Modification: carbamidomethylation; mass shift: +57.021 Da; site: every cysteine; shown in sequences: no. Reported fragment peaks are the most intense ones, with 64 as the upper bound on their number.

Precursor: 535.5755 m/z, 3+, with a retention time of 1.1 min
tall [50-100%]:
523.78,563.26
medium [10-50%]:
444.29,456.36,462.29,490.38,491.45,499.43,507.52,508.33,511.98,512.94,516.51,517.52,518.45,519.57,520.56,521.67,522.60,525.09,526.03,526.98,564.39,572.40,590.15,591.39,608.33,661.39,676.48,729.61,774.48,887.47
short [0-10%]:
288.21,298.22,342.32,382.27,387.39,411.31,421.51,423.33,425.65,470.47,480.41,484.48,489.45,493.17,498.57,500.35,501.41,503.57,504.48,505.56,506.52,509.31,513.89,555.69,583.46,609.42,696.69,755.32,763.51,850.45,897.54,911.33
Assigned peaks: 462.29: y4 | 563.26: y5 | 676.48: y6 | 763.51: y7 | 382.27: y7++ | 850.45: y8 | 425.65: y8++ | 499.43: y9++ | 608.33: b5 | 755.32: b6 | 572.40: b10++ | 444.29: y4-H2O | 911.33: b8-H2O | 456.36: b8-H2O++ | 512.94: b9-H2O++ | 564.39: y5 iso1 | 609.42: b5 iso1
Sequence: MM[Oxidation]ETVFSSLTDAEK
Confidence: toss-up
Competing matches: M[Oxidation]METVFSSLTDAEK - toss-up
Measured neutral mass: 1603.705 Da

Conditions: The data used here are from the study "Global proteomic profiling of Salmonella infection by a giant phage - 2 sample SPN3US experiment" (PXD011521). enzyme=trypsin. The instrument in this experiment was LTQ Orbitrap Velos. Fragments were measured at unit resolution, so match them within 0.5 m/z.